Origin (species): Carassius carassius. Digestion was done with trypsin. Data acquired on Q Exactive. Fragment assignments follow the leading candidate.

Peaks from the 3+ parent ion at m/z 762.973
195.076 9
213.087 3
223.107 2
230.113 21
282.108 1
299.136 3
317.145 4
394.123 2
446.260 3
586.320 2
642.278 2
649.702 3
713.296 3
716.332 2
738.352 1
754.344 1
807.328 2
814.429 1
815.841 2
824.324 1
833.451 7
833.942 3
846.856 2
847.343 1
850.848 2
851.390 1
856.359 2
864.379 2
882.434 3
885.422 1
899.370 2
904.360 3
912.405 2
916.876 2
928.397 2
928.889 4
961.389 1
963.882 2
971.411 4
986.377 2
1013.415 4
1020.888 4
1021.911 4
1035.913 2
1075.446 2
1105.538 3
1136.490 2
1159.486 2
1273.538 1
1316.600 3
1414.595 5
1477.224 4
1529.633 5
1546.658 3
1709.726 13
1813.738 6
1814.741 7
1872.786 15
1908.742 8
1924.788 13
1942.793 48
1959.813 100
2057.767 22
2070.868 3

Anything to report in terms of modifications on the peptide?
Reportable modification: yes; phosphorylation on S16.

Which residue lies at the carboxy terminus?
Glutamine (Q)

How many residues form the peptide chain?
18 residues long.

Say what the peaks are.
y11 (1414.595), y12 (1529.633), y14^2+ (904.360), y16 (2057.767), b2 (230.113), b3 (317.145), y7-H3PO4 (824.324), y8-H3PO4 (961.389), y9-H3PO4 (1075.446), y11-H3PO4 (1316.600), y12-H3PO4^2+ (716.332), y13-H3PO4 (1546.658), y14-H3PO4 (1709.726), y15-H3PO4 (1872.786), y16-H3PO4 (1959.813), y16-NH3^2+ (1020.888), b2-NH3 (213.087), b3-H2O (299.136), b14-H2O^2+ (864.379), int YDD (394.123)

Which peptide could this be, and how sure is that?
TQSYYDDLKNHHENNS(+79.97)NQ, probability 0.99